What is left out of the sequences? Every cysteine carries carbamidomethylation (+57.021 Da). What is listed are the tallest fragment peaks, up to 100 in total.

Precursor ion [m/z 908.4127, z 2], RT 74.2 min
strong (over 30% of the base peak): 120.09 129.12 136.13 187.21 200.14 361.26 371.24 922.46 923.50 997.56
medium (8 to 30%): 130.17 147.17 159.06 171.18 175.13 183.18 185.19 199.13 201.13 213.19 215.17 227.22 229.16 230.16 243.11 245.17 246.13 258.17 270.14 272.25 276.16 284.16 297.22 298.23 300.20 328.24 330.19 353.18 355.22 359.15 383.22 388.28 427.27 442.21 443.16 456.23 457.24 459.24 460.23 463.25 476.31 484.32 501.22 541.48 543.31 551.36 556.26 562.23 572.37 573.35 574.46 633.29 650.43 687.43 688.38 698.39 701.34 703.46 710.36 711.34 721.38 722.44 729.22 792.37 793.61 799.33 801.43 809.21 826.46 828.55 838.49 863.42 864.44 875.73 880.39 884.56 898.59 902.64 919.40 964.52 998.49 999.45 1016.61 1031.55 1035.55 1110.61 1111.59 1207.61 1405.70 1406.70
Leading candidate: (pyro)-QADIPTGDIPDSFDWR
Assignment confidence: high, 99%
Formula: C81H114N20O28 | Matched intensity: 25% | Bond coverage: 10 of 15 | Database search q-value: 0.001 | Measured neutral mass: 1814.811 Da | Order taken from the database: Q1-A2, P5-T6, G7-D8, P10-D11, S12-F13
Fragment assignments:
- y1, 175.13
- y2, 361.26
- y3, 476.31
- y5, 710.36
- y7, 922.46
- y8, 1035.55
- y10, 1207.61
- y12, 1405.70
- y12^2, 703.46
- b2, 183.18
- b3, 298.23
- y3-NH3, 459.24
- a3, 270.14
- a4, 383.22
- F immonium, 120.09
- W immonium, 159.06
- y7+i, 923.50
- y12+i, 1406.70

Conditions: Sample from Exaiptasia diaphana. enzyme=trypsin. MS/MS on Orbitrap Fusion Lumos, fragmentation by HCD. The fragment scans are low resolution (about ±0.5 m/z).